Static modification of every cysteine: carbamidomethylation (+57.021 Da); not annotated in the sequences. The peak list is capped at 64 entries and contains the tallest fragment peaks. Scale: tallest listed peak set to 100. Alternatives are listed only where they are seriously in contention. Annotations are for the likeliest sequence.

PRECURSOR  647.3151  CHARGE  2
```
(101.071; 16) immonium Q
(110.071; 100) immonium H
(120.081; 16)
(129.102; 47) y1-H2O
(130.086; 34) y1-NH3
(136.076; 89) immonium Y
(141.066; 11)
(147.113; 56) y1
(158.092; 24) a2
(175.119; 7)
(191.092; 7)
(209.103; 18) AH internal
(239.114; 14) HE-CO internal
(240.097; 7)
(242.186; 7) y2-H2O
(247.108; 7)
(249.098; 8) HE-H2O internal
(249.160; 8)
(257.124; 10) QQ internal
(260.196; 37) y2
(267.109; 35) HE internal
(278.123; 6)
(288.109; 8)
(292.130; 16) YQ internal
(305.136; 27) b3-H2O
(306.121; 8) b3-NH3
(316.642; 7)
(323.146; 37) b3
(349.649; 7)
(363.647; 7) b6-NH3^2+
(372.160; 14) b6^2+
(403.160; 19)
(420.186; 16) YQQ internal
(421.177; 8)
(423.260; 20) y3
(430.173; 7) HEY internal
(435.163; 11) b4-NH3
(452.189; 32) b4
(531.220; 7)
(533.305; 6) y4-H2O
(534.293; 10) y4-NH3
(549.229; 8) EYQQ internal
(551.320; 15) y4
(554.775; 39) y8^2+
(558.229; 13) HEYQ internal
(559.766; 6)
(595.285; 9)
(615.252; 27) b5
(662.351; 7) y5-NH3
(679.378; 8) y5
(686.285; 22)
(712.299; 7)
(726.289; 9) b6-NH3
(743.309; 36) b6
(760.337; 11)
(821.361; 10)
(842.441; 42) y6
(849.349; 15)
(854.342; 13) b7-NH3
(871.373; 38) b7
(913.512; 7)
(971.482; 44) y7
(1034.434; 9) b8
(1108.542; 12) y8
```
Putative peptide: NAHEYQQYLK
Confidence: near certain
Calculated monoisotopic mass: 1292.6149 Da | Precursor mass error: +0.5 ppm | Explained intensity: 83% | Bond coverage: 8 of 9

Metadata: Recorded for this sample: run type: standard. Fragmented using HCD. Material: synthetic peptides.